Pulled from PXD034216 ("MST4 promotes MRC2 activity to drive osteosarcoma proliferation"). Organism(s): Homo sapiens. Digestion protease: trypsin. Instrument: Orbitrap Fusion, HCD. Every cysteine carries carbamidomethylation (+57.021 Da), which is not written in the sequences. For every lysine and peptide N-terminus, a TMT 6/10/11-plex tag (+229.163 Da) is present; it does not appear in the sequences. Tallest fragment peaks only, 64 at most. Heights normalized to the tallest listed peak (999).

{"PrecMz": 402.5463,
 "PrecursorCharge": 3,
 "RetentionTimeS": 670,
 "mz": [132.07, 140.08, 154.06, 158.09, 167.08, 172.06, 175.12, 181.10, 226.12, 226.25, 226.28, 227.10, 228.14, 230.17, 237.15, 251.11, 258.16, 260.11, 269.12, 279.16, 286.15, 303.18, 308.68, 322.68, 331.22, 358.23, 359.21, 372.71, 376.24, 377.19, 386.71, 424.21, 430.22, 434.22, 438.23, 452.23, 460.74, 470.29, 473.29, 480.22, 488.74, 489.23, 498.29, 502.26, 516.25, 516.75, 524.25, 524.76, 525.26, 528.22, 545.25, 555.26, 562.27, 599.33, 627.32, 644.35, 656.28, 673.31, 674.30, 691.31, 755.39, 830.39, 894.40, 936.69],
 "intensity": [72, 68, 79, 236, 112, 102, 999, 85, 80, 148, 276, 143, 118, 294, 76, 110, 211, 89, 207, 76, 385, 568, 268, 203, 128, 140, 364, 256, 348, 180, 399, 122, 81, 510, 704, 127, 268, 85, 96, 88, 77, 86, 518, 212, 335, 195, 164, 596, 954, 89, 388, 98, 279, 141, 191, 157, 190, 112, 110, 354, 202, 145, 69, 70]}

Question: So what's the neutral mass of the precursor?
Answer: 1204.617 Da, the result of (m/z minus 1.00728) times 3.

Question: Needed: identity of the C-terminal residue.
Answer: R = arginine.

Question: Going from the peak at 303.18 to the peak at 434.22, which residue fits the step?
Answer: The gap amounts to 131.04; the matching residue is methionine (M) at residue mass 131.04.

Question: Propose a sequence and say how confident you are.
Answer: EREQMQR (prob. 99%)

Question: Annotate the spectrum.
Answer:
m/z 158.09: y1-NH3
m/z 175.12: y1
m/z 230.17: whole tag
m/z 258.16: b2²⁺
m/z 260.11: QM internal
m/z 286.15: y2-NH3
m/z 303.18: y2
m/z 322.68: b3²⁺
m/z 331.22: a1
m/z 359.21: b1
m/z 386.71: b4²⁺
m/z 424.21: y6²⁺
m/z 434.22: y3
m/z 452.23: b5²⁺
m/z 498.29: b2-NH3
m/z 516.25: b6²⁺
m/z 545.25: y4-NH3
m/z 562.27: y4
m/z 627.32: b3-NH3
m/z 644.35: b3
m/z 673.31: y5-H2O
m/z 674.30: y5-NH3
m/z 691.31: y5
m/z 755.39: b4-NH3
m/z 830.39: y6-NH3

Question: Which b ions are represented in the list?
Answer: b1, b2, b3, b4, b5 and b6.

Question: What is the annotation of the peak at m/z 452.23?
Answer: The peak at m/z 452.23 is b5²⁺: the first 5 residues (EREQM), charge 2+.

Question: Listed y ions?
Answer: y1, y2, y3, y4, y5 and y6.

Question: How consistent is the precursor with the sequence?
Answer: By calculation the m/z is 402.5468, which means an error of -1.2 ppm.